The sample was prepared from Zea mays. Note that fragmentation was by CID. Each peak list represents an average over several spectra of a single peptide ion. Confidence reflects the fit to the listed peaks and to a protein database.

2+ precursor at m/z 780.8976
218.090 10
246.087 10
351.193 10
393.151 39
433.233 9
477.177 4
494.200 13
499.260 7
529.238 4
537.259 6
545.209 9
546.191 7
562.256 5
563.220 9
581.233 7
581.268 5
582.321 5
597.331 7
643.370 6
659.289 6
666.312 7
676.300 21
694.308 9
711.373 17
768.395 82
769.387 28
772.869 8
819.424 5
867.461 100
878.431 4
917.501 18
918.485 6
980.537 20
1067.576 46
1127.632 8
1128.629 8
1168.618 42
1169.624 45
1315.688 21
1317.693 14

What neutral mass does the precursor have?
A neutral mass of 1559.781 Da follows from (m/z − 1.00728) × 2.

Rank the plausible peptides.
1. NMFTSIVGNVFGFK (confidence 99%)

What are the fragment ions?
a2	218.090
b2	246.087
y3	351.193
b3	393.151
b4-NH3	477.177
b4	494.200
b5-H2O	563.220
b5	581.233
y5	597.331
a6	666.312
b6-H2O	676.300
b6	694.308
y6	711.373
y7	768.395
y7 M+1	769.387
y8	867.461
y9	980.537
y10	1067.576
y11	1168.618
y11 M+1	1169.624
y12	1315.688

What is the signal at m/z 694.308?
Peak m/z 694.308 -> b6: the first 6 residues (NMFTSI), charge 1+.